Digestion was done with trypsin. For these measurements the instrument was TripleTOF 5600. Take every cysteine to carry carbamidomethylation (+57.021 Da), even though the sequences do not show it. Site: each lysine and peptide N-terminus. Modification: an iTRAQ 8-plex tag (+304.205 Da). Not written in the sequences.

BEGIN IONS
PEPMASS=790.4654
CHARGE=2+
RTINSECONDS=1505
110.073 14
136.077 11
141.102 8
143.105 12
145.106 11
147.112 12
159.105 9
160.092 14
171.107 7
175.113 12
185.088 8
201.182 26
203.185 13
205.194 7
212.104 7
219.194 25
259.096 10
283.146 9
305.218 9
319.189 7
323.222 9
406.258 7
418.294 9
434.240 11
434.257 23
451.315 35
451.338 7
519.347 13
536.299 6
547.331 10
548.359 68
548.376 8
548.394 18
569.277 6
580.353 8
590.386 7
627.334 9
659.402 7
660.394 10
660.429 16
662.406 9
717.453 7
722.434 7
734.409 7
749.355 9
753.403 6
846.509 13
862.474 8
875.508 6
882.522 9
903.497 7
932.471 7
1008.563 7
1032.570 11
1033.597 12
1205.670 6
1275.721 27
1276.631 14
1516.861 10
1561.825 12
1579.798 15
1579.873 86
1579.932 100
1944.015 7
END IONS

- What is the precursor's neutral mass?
  That works out to 1578.916 Da: (m/z − 1.00728) × 2.

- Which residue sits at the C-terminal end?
  That is lysine (K).

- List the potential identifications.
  {"ELLGWEPK": "95%"}

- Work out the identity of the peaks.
  1579.932  p
451.315  y1
434.257  b1
660.429  b3
519.347  a2
1033.597  y6
1032.570  b6
547.331  b2
660.394  y3-NH3
548.376  y2
903.497  y5-NH3
406.258  a1
717.453  b4
659.402  y3-H2O

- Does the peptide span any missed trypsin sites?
  There are none.